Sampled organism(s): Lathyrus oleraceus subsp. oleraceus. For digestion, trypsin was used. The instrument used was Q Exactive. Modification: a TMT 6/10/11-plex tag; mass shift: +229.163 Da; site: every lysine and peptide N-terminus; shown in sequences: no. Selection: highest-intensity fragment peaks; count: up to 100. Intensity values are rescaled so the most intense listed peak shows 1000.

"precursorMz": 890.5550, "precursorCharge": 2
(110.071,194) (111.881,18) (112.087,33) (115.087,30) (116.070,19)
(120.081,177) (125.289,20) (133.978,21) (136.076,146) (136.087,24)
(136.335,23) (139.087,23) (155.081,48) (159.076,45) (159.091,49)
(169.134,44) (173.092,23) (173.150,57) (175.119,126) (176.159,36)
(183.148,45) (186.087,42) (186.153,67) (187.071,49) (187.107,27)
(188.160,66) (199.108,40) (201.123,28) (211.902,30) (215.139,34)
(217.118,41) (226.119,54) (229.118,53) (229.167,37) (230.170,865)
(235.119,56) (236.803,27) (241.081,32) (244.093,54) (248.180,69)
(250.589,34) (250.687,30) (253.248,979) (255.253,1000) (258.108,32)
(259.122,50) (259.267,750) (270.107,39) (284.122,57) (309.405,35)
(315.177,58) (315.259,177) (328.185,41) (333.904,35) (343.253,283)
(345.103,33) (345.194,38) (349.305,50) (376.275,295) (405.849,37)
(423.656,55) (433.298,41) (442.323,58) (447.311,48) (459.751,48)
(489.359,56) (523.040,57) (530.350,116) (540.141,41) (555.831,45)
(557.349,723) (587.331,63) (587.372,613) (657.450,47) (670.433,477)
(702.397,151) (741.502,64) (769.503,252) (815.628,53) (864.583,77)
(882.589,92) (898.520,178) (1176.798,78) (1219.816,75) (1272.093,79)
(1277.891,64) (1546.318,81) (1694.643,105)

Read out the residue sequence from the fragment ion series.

The neutral mass of the precursor (m/z 890.5550, 2+) is 1779.095 Da.

y series from the C-terminal end, starting value H2O + H+ (19.018):
y1 376.275: +357.257 = K(+229.16)
y2 433.298: +57.023 = G
y3 530.350: +97.052 = P
y4 587.372: +57.022 = G
y5 702.397: +115.025 = tentatively D
y7 898.520: +196.123 = possibly P + V (order not shown)
Last y -> MH+ (whole peptide): 881.58 = an unassigned stretch

b series | from N-terminus | start H+ (1.007):
b1 343.253: +342.246 = L/I with the terminal +229.16
b2 442.323: +99.070 = V
b3 557.349: +115.026 = D
b4 670.433: +113.084 = L/I
b5 769.503: +99.070 = V
b6 882.589: +113.086 = L/I

Together the steps give LVDLVL{196.123}{115.025}GPGK, with each open stretch written as its mass. L = Leu or Ile.

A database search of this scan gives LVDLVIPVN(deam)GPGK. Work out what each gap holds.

196.123: PV, 196.121 by calculation
115.025: N(deam), 115.027 by calculation
The whole peptide comes to 1779.091 Da, against 1779.095 measured.

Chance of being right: 99%
Matched peaks: 230.170 -> cleaved tag, 270.107 -> internal-N(deam)GP, 315.259 -> a1, 328.185 -> internal-VDL, 343.253 -> b1, 376.275 -> y1, 433.298 -> y2, 442.323 -> b2, 530.350 -> y3, 557.349 -> b3, 587.372 -> y4, 670.433 -> b4, 702.397 -> y5, 741.502 -> a5, 769.503 -> b5, 864.583 -> b6-H2O, 882.589 -> b6, 898.520 -> y7